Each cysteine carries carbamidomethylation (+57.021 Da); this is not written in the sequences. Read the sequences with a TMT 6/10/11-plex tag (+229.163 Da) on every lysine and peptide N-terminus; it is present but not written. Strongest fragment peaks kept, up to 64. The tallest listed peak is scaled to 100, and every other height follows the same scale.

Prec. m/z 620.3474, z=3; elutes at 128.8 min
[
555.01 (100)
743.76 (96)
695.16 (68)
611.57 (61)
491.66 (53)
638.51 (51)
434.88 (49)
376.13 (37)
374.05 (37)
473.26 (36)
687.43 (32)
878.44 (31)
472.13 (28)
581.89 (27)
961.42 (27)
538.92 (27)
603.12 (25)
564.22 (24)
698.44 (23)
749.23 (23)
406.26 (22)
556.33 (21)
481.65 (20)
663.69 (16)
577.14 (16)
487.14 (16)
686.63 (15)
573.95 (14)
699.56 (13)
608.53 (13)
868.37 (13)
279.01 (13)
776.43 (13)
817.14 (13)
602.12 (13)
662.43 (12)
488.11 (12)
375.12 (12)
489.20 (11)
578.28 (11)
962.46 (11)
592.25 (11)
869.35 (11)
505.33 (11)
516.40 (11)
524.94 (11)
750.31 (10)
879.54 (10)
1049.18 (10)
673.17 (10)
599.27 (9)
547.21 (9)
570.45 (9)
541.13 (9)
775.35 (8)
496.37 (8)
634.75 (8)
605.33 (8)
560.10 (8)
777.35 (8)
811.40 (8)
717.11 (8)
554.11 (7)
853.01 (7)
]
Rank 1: LLGGQLGLEDFIFAH
Posterior probability: 0.85
Cleavages seen: 9 of 14; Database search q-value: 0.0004; Neutral mass: 1858.020 Da; Specificity: one end was not made by the enzyme; Order not shown by the fragments: L1-G4, D10-F11, A14-H15
Fragment annotation:
374.05  y3
487.14  y4
749.23  y6
878.44  y7
496.37  y8²⁺
524.94  y9²⁺
570.45  b4
698.44  b5
811.40  b6
868.37  b7
434.88  b7²⁺
491.66  b8²⁺
743.76  b12²⁺
817.14  b13²⁺
375.12  y3 M+1
699.56  b5 M+1
750.31  y6 M+1
879.54  y7 M+1

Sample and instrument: Source organism: Mus musculus. The sample: material: jejunal tissue. The protease used was trypsin. The fragmentation method was CID, and the measurements were made on Orbitrap Fusion Lumos. MS2 resolution: low (0.5 m/z tolerance).